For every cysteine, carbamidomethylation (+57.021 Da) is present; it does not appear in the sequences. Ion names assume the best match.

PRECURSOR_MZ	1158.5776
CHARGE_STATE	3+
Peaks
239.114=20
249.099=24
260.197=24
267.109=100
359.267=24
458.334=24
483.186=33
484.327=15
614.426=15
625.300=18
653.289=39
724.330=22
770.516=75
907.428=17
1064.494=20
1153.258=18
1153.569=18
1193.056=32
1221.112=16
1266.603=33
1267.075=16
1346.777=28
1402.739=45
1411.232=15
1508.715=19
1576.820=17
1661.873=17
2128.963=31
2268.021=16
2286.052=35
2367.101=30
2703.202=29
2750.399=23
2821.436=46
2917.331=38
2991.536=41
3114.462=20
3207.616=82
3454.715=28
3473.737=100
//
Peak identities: 260.197 -> y2 +LK, 359.267 -> y3 +V, 458.334 -> y4 +V, 614.426 -> y6 +GV, 770.516 -> y8 +GV, 1346.777 -> y14, 2750.399 -> y28, 2821.436 -> y29 +A, 1411.232 -> y29 2+, 2991.536 -> y31 +GI, 3207.616 -> y33 +TD, 267.109 -> b2 +HE, 483.186 -> b4 +TD, 653.289 -> b6 +GI, 724.330 -> b7 +A, 907.428 -> b17 2+, 1064.494 -> b21 2+, 2286.052 -> b23 +GT, 1193.056 -> b24 2+ +V, 1266.603 -> b25 2+ +F, 2917.331 -> b30, 1508.715 -> b31 2+ +V, 249.099 -> b2-H2O, 2268.021 -> b23-H2O, 2367.101 -> b24-H2O, 239.114 -> a2, 625.300 -> a6, 3473.737 -> precursor
Possible peptides:
#1 HETDGIASETGTVRPFDAGADGTVFGN[+0.9840]GVGVVVLK (0.90)
Modifications: deamidation on N27
Molecular formula: C151H237N41O53
Calculated monoisotopic mass: 3472.7110 Da
Error: -0.0 ppm
Intensity explained: 78%
Bonds covered: 15 of 34
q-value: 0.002
Protein match: Phthiocerol/phenolphthiocerol synthesis polyketide synthase type I PpsE (ppsE3, A0ABY3ZBR3)
Stretches of unproven order: H1-E2, T3-D4, G5-I6, S8-D17, A18-D21, G22-T23, G26-N27, G28-V29, L34-K35

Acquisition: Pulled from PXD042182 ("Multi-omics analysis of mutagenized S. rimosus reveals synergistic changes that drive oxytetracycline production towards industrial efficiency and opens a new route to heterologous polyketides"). Sample origin: Streptomyces rimosus subsp. rimosus. Conditions of this sample: material: cells. The digest was prepared with trypsin. The instrument used was Q Exactive HF. These are deconvoluted peaks, so an ion of higher charge, the precursor included, can appear at its 1+ m/z.